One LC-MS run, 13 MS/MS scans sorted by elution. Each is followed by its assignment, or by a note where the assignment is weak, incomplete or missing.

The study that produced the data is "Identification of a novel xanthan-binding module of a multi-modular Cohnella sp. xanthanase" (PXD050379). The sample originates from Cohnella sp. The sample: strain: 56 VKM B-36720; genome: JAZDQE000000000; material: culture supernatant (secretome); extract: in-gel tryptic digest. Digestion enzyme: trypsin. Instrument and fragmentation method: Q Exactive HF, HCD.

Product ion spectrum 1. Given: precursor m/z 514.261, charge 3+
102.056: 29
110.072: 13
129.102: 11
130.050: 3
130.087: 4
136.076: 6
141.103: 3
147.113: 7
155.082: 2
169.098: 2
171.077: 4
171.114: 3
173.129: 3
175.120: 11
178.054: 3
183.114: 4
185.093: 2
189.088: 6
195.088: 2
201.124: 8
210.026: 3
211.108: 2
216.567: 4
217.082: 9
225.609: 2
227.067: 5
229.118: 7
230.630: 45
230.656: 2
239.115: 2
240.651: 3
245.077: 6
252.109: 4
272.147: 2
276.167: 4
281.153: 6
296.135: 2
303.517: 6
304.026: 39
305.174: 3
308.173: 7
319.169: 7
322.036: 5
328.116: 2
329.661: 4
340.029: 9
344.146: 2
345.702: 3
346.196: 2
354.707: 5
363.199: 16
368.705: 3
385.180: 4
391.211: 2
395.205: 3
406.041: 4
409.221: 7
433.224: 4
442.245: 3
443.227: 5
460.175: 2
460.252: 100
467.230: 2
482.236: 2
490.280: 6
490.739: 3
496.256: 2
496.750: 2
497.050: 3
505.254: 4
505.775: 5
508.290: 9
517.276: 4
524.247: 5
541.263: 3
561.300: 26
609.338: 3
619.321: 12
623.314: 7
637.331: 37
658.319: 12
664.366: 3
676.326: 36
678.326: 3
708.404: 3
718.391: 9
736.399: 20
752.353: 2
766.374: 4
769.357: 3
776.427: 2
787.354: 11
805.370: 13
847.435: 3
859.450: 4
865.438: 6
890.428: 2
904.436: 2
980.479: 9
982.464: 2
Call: no reliable match

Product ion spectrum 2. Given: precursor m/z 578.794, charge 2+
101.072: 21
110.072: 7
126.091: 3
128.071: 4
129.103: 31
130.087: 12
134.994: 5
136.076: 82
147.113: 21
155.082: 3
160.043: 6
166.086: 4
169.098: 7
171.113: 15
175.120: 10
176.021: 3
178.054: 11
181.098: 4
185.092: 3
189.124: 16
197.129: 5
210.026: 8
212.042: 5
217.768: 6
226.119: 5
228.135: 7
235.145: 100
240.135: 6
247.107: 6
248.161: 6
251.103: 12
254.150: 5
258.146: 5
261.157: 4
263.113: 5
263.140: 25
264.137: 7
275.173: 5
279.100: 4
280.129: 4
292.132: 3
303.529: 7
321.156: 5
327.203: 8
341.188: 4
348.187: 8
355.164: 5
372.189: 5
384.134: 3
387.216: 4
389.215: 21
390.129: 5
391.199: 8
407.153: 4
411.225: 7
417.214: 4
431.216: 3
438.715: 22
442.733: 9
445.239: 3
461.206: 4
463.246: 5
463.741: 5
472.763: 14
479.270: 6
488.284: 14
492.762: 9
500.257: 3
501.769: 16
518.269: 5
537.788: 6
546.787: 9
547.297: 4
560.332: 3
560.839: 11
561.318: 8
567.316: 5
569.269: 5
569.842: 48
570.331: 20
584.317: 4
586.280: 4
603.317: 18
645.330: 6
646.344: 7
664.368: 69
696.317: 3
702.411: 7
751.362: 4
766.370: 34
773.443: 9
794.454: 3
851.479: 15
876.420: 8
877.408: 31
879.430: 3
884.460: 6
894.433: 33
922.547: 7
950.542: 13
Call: [+42.0106]-M[+15.9949]GHAGAIISGGK (30%)
Interpreted peaks: y1-18 at 129.103; y1 at 147.113; y1-17 at 130.087; y9 at 773.443; y4 at 348.187; y8 at 702.411; Imm-H at 110.072; y3 at 261.157; b3 at 384.134; b7 at 696.317

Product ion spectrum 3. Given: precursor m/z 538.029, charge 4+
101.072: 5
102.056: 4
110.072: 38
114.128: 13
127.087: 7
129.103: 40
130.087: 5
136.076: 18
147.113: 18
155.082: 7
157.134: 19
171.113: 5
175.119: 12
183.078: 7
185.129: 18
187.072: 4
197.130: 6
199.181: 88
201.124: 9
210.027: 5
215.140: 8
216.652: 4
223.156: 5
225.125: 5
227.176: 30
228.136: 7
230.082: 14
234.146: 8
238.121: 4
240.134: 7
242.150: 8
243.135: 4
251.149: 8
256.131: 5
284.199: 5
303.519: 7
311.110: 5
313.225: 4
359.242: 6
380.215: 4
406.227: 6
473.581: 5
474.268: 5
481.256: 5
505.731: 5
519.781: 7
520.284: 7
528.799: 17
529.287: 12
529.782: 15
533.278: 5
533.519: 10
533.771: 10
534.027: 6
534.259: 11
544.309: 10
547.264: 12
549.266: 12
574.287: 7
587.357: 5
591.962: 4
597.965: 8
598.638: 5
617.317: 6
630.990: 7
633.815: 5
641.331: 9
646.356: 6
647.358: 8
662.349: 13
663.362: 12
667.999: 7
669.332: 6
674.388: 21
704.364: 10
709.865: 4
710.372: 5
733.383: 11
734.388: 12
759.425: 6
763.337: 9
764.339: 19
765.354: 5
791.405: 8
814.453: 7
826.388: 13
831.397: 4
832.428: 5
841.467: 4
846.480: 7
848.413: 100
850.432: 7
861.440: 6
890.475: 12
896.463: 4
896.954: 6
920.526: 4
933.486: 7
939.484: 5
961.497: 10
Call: KEVAGSGTHGDLNAHSIDLAR isolated at M+1 (99%)
Interpreted peaks: Imm-H at 110.072; y6 at 674.388; y1 at 175.119; precursor-17^4+ isotope at 533.771; precursor-17^4+ at 533.519; y12^2+ at 641.331; y18^3+ at 597.965; y17^3+ at 574.287; b2-18 at 240.134; y19^3+ at 630.990; b14^2+ at 669.332; y7^2+ at 406.227; y3 at 359.242; y5 at 587.357; y16^2+ at 832.428; y4 at 474.268; precursor-18^4+ at 533.278; y13^2+ isotope at 710.372; b13^2+ at 633.815; y13^3+ at 473.581; y13^2+ at 709.865; y18^2+ at 896.463; Imm-E at 102.056

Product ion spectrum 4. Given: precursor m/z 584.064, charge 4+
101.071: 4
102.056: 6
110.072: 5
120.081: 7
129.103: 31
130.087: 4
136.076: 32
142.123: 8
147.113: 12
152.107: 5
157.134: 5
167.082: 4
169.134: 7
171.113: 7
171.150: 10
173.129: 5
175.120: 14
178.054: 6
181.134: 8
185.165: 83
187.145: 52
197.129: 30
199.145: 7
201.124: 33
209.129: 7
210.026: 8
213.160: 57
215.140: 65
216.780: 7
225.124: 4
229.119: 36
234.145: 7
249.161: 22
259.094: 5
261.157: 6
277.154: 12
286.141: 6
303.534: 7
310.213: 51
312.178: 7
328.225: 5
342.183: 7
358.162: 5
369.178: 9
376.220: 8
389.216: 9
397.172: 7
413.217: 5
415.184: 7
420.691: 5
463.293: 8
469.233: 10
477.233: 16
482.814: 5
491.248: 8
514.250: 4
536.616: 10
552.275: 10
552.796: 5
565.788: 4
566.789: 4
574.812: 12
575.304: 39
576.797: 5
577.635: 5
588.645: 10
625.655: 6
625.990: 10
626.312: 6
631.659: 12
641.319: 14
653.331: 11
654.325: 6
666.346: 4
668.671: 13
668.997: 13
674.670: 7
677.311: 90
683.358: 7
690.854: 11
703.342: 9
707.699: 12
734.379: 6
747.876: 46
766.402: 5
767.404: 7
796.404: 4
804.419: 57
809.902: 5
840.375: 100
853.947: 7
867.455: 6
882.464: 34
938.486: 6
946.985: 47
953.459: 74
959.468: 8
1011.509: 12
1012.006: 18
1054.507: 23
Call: LVVEEGVINVERPSD[+14.0157]NKEHR (60%) or LVVEEGVINVER[+14.0157]PSDNKEHR (25%)
The site of the modification is ambiguous.
Interpreted peaks (first sequence): a2 at 185.165; b2 at 213.160; y13^2+ at 804.419; y16^2+ at 946.985; y12^2+ at 747.876; y15^2+ at 882.464; y1 at 175.120; y10^2+ at 641.319; y18^3+ at 707.699; y16^3+ at 631.659; y11^2+ at 690.854; y13^3+ at 536.616; y15^3+ at 588.645; VEEG internal at 415.184; y17^3+ at 674.670; y5^2+ at 342.183; y2 at 312.178; y5 at 683.358; y14^2+ at 853.947; EGV internal at 286.141; Imm-E at 102.056; b17-17^2+ at 938.486; Imm-H at 110.072; VEE internal at 358.162; y9^2+ at 576.797

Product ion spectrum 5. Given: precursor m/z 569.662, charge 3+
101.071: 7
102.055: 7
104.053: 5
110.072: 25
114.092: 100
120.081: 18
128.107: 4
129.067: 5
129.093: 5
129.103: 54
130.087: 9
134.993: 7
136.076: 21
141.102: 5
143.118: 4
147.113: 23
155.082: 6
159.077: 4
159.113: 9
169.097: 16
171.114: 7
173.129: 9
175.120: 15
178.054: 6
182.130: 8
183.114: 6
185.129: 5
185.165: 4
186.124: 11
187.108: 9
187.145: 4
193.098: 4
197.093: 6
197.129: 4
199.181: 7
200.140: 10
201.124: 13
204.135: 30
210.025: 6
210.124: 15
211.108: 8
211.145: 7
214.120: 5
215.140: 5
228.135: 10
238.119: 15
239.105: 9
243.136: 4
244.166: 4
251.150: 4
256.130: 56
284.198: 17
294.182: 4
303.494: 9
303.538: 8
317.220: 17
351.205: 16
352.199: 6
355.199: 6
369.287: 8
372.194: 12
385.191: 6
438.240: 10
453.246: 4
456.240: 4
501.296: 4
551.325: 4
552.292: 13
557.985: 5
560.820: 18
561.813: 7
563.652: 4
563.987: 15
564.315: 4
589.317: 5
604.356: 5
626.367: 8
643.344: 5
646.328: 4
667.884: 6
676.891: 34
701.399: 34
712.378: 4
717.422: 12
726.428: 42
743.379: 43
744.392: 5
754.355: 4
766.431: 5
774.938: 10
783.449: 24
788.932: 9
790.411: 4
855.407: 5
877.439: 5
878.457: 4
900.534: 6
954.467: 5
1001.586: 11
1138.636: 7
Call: [+42.0106]-VNVTIHTAKPGMVIGK (75%)
Interpreted peaks: a1 at 114.092; b2 at 256.130; y1-18 at 129.103; y14^2+ at 726.428; y7 at 701.399; y13^2+ at 676.891; y2 at 204.135; Imm-H at 110.072; y15^2+ at 783.449; y1 at 147.113; y11-18^2+ at 560.820; y3 at 317.220; y7^2+ at 351.205; precursor-17^3+ at 563.987; b2-18 at 238.119; VT internal at 201.124; y14-18^2+ at 717.422; y2-18 at 186.124; y10 at 1001.586; a2 at 228.135; b4-18 at 438.240; AK internal at 200.140; y15-17^2+ at 774.938; y2-17 at 187.108; y1-17 at 130.087; b2-17 at 239.105; y3^2+ at 159.113; VT-28 internal at 173.129; y12^2+ at 626.367; IG internal at 171.114; y11 at 1138.636; y9 at 900.534; y13-18^2+ at 667.884; TIH internal at 352.199; PGMV internal at 385.191; b3 at 355.199; PG internal at 155.082; VT-18 internal at 183.114; NV internal at 214.120; Imm-M at 104.053; TI internal at 215.140; y6 at 604.356; IH internal at 251.150; y10^2+ at 501.296; b4 at 456.240; b7-17 at 790.411; b5-18 at 551.325; TIHT internal at 453.246; IG-28 internal at 143.118; precursor-18^3+ at 563.652; TI-28 internal at 187.145; TI-18 internal at 197.129

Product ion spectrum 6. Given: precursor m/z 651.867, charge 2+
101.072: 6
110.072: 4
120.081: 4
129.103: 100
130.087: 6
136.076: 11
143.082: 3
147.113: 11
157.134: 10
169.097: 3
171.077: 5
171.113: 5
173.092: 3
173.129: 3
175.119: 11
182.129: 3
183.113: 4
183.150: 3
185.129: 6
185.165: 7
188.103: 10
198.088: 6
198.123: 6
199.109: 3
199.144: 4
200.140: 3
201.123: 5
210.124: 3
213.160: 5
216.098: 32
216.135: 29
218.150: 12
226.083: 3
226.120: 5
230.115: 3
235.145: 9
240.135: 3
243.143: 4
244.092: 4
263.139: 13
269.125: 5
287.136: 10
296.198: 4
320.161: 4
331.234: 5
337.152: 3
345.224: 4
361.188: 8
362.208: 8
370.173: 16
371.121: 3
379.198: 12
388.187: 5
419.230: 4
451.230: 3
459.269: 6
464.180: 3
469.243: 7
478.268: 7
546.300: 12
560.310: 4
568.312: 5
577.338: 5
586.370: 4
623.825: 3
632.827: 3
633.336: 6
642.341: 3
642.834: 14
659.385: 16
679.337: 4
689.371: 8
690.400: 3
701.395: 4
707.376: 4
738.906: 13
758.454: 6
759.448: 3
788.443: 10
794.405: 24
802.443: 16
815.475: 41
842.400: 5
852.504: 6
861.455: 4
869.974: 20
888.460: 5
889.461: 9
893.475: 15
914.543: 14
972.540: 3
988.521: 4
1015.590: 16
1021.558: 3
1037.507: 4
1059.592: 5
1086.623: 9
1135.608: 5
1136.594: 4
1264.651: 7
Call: NTATVGVISGLNR isolated at M+1 (99%)
Interpreted peaks: y8 at 815.475; b2 at 216.098; y6 at 659.385; y10 at 1015.590; b4-18 at 370.173; y9 at 914.543; y5 at 546.300; y1 at 175.119; b3 at 287.136; a2 at 188.103; y11 at 1086.623; b5-18 at 469.243; y7 at 758.454; b2-18 at 198.088; y4 at 459.269; b3-18 at 269.125; b4 at 388.187

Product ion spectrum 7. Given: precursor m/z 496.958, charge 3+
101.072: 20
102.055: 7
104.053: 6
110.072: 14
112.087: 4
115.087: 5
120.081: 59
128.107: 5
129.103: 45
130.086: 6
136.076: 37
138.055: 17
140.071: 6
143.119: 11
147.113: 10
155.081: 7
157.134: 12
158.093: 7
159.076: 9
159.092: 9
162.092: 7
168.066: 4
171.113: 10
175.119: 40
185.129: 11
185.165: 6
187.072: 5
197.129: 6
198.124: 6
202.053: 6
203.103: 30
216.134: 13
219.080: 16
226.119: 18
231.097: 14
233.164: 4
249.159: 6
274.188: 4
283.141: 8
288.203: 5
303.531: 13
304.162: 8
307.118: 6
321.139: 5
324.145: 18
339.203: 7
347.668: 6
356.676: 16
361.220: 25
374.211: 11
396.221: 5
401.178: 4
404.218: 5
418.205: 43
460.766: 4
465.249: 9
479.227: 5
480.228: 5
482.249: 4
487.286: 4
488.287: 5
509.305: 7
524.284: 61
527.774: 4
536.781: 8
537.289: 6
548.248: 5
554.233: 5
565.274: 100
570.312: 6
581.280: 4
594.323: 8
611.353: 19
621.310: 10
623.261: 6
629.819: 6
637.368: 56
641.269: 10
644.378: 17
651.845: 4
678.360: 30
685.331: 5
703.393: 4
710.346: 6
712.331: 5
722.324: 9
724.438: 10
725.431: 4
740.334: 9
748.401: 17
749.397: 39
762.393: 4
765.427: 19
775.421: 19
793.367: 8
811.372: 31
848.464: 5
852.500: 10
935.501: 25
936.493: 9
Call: unassigned

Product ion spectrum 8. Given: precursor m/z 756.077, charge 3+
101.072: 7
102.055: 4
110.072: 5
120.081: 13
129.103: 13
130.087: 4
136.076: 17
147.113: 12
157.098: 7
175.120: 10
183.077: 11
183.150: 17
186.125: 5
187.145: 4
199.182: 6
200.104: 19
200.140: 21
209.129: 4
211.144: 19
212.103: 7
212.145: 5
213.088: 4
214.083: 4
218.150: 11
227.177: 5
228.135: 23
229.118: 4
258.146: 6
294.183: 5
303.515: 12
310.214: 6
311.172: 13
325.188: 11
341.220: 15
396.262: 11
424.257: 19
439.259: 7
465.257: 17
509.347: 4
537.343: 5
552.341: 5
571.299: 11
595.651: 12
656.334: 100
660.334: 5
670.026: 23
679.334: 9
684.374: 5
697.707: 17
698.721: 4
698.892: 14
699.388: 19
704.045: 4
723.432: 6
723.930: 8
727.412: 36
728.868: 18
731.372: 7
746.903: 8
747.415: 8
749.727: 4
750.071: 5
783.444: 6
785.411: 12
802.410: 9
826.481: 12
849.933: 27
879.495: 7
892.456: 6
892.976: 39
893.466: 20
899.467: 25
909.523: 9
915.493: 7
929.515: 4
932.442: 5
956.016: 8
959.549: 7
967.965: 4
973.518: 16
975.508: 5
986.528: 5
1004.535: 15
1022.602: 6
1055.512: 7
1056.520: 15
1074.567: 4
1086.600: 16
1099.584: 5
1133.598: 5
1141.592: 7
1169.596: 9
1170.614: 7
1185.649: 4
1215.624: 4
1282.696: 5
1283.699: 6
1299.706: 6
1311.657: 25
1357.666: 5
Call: VGTPLVEIVSEPDIRSPEEAK isolated at M+1 (99%)
Interpreted peaks: y15^2+ at 849.933; y16^2+ at 899.467; y18^3+ at 670.026; y2-18 at 200.140; y13^2+ at 728.868; y8^2+ at 465.257; y18^2+ at 1004.535; a2 at 129.103; y1 at 147.113; y14^2+ at 785.411; y10^2+ at 571.299; y2 at 218.150; y12^2+ at 679.334; y17^2+ at 956.016; y10 at 1141.592; b2 at 157.098; PLVE internal at 439.259; b3 at 258.146; PLV internal at 310.214; precursor-17^3+ at 750.071; y12 at 1357.666; PLVEI internal at 552.341; y1-17 at 130.087; precursor-18^3+ at 749.727; y20-18^2+ at 1074.567; Imm-E at 102.055; y8 at 929.515

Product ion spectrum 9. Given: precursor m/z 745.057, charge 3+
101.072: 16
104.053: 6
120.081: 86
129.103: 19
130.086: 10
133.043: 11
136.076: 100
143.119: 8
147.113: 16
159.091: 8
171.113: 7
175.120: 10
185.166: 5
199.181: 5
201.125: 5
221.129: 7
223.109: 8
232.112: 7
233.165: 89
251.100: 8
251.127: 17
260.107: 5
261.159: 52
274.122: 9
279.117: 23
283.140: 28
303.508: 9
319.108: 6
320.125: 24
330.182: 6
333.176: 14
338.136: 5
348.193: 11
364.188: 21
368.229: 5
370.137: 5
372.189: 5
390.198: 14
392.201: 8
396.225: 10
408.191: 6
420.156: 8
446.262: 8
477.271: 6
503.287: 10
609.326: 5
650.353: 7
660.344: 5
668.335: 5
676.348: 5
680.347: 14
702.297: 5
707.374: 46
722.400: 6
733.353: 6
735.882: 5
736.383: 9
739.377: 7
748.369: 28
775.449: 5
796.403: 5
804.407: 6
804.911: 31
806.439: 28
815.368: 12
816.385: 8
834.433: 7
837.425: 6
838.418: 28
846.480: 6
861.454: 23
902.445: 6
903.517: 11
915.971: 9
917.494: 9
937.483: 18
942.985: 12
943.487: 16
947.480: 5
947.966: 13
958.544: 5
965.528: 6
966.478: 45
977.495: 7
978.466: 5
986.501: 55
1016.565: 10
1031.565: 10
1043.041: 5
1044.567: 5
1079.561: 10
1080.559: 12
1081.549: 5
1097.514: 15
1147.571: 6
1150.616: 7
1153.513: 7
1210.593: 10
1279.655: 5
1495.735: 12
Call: FLSYLISEEGQKDLYLGEK isolated at M+1 (99%)
Interpreted peaks: Imm-Y at 136.076; a2 at 233.165; Imm-F at 120.081; y17^2+ at 986.501; b2 at 261.159; y14^2+ at 804.911; b7-18 at 806.439; y13^2+ at 748.369; y15^2+ at 861.454; LSY internal at 364.188; y1-18 at 129.103; y1 at 147.113; y16^2+ isotope at 943.487; Imm-Q at 101.072; y3 at 333.176; y13 at 1495.735; y16^2+ at 942.985; b3 at 348.193; y1-17 at 130.086; y4 at 446.262; LG-28 internal at 143.119; y10 at 1150.616; LG internal at 171.113; y17-18^2+ at 977.495; LSYL internal at 477.271; b3-18 at 330.182; y8 at 965.528; LS internal at 201.125; y18^2+ at 1043.041; QKD internal at 372.189; y5 at 609.326; y11 at 1279.655; y14-17^2+ at 796.403

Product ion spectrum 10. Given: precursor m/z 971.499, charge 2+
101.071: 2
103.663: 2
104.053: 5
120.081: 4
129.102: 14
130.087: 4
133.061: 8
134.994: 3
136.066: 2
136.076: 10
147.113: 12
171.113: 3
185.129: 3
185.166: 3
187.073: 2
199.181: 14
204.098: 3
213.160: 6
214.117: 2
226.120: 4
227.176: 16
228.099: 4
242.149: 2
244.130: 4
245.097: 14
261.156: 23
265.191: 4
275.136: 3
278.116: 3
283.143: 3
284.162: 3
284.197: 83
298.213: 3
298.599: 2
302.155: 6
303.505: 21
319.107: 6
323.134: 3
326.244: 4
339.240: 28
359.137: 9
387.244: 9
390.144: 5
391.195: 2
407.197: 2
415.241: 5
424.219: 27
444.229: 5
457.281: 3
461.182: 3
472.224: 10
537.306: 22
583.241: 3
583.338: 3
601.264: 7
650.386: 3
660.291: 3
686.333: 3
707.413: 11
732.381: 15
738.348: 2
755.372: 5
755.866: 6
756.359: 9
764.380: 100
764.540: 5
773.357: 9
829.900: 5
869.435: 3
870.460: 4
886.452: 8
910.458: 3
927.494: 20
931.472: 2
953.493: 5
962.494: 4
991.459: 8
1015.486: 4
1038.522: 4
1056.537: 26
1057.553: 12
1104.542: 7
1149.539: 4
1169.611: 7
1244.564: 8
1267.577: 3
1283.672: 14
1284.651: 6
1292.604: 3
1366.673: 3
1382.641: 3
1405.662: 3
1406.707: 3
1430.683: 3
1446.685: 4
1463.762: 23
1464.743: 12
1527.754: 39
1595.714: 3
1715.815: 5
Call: no reliable match

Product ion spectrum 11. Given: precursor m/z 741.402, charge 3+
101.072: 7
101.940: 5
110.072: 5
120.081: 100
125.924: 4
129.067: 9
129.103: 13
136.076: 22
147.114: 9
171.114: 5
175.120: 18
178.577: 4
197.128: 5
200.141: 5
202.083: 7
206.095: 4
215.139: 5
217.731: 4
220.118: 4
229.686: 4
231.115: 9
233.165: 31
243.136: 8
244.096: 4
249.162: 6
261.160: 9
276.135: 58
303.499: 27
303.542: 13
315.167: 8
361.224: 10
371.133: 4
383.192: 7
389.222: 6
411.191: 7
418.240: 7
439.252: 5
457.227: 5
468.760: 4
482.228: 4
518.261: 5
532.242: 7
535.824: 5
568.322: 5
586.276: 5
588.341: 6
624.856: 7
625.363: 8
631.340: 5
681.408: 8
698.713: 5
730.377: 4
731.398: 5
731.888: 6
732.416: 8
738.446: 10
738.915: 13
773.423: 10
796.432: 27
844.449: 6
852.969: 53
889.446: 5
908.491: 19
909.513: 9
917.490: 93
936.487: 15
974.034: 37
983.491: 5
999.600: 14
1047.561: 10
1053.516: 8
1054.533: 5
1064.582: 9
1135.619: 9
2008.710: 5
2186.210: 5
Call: unknown

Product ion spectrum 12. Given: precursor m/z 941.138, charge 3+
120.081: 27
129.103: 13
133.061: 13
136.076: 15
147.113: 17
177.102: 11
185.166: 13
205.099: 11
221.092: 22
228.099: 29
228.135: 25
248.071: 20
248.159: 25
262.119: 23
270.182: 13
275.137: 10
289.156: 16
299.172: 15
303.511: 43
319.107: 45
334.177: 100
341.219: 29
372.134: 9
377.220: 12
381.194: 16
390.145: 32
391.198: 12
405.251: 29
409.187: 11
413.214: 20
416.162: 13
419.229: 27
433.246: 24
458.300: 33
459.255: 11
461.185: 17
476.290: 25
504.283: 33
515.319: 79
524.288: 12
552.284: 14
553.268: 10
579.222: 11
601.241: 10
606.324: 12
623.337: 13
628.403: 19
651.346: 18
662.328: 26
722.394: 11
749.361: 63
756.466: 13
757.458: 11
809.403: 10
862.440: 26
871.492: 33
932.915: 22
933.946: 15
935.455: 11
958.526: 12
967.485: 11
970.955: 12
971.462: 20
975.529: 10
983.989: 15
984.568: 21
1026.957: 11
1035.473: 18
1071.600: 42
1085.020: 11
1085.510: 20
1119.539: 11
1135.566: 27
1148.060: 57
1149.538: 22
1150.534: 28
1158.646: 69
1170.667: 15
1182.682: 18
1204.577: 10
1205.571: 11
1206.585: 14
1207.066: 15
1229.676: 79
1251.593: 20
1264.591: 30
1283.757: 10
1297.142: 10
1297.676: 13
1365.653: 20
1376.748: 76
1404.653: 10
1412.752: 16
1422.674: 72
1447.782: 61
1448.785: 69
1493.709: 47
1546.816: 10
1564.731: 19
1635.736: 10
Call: INANIGNSAVASSIEEEVEKMTWATR isolated at M+1 (50%)
Interpreted peaks: y21^2+ at 1148.060; b24-17^2+ at 1264.591; b22-18^2+ at 1135.566; b2 at 228.135; b4 at 413.214; b21-17^2+ at 1085.510; b3 at 299.172; y16^2+ at 933.946; y9-18^2+ at 552.284; y20^2+ at 1119.539; b21-18^2+ at 1085.020; y24^2+ at 1297.142; y22^2+ at 1204.577

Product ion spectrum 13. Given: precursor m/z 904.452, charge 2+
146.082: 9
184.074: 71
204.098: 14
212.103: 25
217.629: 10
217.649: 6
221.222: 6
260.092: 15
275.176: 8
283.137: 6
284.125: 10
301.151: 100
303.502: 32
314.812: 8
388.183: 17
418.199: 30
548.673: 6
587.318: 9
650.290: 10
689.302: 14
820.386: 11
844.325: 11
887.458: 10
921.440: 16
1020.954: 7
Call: [+42.0106]-LFDMTGITPFLAASPNA (40%)
Interpreted peaks: y3 at 301.151; b3 at 418.199; PN internal at 212.103; y4 at 388.183; b8 at 921.440; b6-18 at 689.302; y2 at 204.098; b7 at 820.386; b5 at 650.290; y3-17 at 284.125; y9 at 887.458; PFLAAS internal at 587.318; a2 at 275.176